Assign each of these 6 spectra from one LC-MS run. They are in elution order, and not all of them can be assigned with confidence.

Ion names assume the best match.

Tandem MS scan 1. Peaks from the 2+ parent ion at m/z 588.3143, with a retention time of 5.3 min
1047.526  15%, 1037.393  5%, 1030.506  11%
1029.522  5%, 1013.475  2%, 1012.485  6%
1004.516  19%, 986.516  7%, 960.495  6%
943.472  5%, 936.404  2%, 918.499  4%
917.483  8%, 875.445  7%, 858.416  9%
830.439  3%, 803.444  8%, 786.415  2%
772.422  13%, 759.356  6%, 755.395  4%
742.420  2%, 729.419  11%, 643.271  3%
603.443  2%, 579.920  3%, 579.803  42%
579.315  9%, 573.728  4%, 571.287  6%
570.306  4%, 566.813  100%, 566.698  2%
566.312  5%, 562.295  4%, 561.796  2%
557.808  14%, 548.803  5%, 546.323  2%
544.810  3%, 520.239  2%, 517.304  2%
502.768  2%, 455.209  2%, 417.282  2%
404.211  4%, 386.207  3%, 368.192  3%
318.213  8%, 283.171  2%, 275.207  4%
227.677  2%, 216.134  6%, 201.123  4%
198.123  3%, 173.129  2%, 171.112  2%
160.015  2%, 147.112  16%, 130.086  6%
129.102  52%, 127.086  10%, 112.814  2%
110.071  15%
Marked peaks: 129.102 y1-H2O, 579.803 parent-NH3^2+, 147.112 y1, 1047.526 y9, 772.422 y6, 1030.506 y9-NH3, 858.416 b8, 579.315 parent-H2O^2+, 318.213 y2, 759.356 b7, 1012.485 b9-NH3, 216.134 b2, 960.495 y8, 130.086 y1-NH3, 943.472 y8-NH3, 1029.522 b9, 404.211 b4, 755.395 y6-NH3, 386.207 b4-H2O, 198.123 b2-H2O, 455.209 int. PEEV, 546.323 y4, 417.282 y3
Putative peptide: KSSTPEEVK(+43.01)K 0.90

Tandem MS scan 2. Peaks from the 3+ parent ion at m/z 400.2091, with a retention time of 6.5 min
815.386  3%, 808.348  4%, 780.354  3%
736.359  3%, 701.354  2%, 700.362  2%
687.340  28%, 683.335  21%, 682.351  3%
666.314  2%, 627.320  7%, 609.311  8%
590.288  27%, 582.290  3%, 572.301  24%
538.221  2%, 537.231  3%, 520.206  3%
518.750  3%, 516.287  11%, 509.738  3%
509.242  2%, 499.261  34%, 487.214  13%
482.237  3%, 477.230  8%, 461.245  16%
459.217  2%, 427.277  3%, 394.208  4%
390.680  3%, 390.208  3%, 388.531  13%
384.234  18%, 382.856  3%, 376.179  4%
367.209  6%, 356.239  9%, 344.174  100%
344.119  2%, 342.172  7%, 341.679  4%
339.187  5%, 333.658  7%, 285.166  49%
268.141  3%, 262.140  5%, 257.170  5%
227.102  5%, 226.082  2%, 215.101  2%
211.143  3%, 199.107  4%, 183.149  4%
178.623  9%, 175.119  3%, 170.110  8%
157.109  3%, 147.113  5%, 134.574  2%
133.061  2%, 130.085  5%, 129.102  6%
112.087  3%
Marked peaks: 285.166 b2, 499.261 b4, 572.301 y5, 683.335 y6-NH3, 384.234 b3, 356.239 a3, 609.311 b5-H2O, 627.320 b5, 342.172 y6-NH3^2+, 367.209 b3-NH3, 129.102 y1-H2O, 262.140 y2, 147.113 y1, 257.170 a2, 130.085 y1-NH3, 394.208 parent-H2O^3+, 341.679 y6-H2O^2+, 376.179 y3, 482.237 b4-NH3, 682.351 y6-H2O, 815.386 y7, 268.141 b2-NH3, 112.087 immonium R-NH3, 215.101 int. VD, 459.217 y4, 700.362 y6, 134.574 b2-NH3^2+
Putative peptide: RQVDQLT(-18.01)NDK 0.65

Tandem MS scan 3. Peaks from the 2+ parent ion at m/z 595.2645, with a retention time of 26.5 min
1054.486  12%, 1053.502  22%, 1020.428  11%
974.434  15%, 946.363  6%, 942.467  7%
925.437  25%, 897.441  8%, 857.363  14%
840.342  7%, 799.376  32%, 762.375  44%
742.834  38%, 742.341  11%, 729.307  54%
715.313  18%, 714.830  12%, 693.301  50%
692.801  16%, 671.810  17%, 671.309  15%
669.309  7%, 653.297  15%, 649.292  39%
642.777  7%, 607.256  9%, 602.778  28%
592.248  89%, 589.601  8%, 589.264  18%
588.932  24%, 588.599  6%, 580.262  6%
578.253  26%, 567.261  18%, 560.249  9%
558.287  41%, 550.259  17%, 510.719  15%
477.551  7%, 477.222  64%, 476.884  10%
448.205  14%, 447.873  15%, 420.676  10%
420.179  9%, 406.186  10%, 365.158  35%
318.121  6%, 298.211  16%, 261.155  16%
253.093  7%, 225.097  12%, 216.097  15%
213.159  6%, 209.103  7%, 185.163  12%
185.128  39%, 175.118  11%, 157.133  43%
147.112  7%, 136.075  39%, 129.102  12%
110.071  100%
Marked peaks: 558.287 y5, 261.155 y2, 974.434 y8, 216.097 b2, 129.102 y1-H2O, 147.112 y1
Putative peptide: SQC(+57.02)QQPAENK 0.70

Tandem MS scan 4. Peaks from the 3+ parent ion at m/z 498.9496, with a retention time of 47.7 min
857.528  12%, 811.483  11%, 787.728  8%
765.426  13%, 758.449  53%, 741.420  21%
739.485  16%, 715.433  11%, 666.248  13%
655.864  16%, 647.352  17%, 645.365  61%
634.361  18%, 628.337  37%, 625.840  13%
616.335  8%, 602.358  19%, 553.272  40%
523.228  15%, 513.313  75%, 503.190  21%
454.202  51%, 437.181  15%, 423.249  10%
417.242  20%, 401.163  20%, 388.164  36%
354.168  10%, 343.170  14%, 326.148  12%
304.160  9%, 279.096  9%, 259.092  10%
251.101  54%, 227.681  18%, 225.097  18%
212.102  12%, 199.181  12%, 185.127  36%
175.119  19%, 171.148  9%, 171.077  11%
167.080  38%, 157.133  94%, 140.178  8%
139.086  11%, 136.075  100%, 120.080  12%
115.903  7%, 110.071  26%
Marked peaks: 157.133 a2, 645.365 y5, 758.449 y6, 454.202 int. PNNQ, 553.272 int. PNNQV, 628.337 y5-NH3, 185.127 b2, 741.420 y6-NH3, 417.242 y3, 175.119 y1, 647.352 y11-NH3^2+, 655.864 y11^2+, 857.528 y7, 326.148 int. PNN, 304.160 y2
Putative peptide: AIPNNQVLGK(+43.01)IER 0.90

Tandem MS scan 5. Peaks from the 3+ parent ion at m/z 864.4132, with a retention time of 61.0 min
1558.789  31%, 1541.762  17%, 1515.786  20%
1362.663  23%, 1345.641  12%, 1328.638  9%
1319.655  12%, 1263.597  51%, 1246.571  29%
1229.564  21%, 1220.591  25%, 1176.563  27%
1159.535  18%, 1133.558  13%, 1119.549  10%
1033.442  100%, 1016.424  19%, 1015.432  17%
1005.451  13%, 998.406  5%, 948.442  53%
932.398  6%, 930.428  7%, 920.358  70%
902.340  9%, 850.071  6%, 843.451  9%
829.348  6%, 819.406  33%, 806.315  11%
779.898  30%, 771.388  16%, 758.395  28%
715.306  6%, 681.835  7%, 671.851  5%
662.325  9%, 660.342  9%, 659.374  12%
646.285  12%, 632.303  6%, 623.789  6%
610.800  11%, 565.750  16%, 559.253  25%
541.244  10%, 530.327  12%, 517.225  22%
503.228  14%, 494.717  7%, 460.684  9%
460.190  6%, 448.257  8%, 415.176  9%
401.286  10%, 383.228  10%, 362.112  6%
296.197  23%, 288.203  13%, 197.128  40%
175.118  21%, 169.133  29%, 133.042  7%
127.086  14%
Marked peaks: 1033.442 b9, 920.358 b8, 948.442 y7, 1263.597 y10, 197.128 int. PV, 819.406 y6, 1558.789 y13, 779.898 y13^2+, 169.133 int. PV-CO, 1246.571 y10-NH3, 1176.563 y9, 559.253 b5, 1362.663 y11, 296.197 int. PVV, 175.118 y1, 1229.564 b11, 1016.424 b9-NH3, 1159.535 y9-NH3, 1015.432 b9-H2O, 1541.762 y13-NH3, 771.388 y13-NH3^2+, 1005.451 a9, 288.203 y2, 646.285 b6, 1345.641 y11-NH3, 659.374 y5, 530.327 y4, 806.315 b7, 541.244 b5-H2O, 383.228 int. PVVS, 401.286 y3, 1119.549 y8, 1328.638 b12, 902.340 b8-H2O, 681.835 y11^2+, 133.042 immonium C(cam), 930.428 y7-H2O, 632.303 y10^2+, 623.789 y10-NH3^2+, 362.112 int. SC(+57.02)N, 460.190 b4
Putative peptide: TPC(+57.02)TVSC(+57.02)NIPVVSGK(+43.01)EC(+57.02)EEIIR 0.90

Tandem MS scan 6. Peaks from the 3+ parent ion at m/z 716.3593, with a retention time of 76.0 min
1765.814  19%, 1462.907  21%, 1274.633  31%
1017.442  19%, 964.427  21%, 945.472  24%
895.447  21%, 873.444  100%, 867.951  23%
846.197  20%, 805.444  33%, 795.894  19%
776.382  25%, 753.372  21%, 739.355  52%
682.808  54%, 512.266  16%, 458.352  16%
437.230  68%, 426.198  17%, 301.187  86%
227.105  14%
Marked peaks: 873.444 y9, 301.187 y3, 437.230 y9^2+, 682.808 y13^2+, 739.355 y14^2+, 1274.633 b12, 776.382 y8, 945.472 y18^2+, 795.894 y15^2+, 426.198 b5-H2O
Putative peptide: SGLGELILPENEPGSSIMPGK + a sodium ion in place of a proton (+21.982 Da) (site open) 0.40

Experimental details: Sample species: Homo sapiens. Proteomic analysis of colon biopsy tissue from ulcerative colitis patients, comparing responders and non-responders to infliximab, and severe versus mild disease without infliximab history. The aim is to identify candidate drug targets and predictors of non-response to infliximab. Biopsy ground in liquid nitrogen, TCA/acetone precipitation, urea solubilisation, reduction/alkylation, trypsin digestion; EASY-nLC 1200 nanoflow LC, Orbitrap Exploris 480, label-free. Sample details: material: colon biopsy tissue; clinical group: severe ulcerative colitis; treatment: none (no infliximab history). Proteolytic enzyme: trypsin. Note that the data were acquired on Orbitrap Exploris 480 with HCD fragmentation.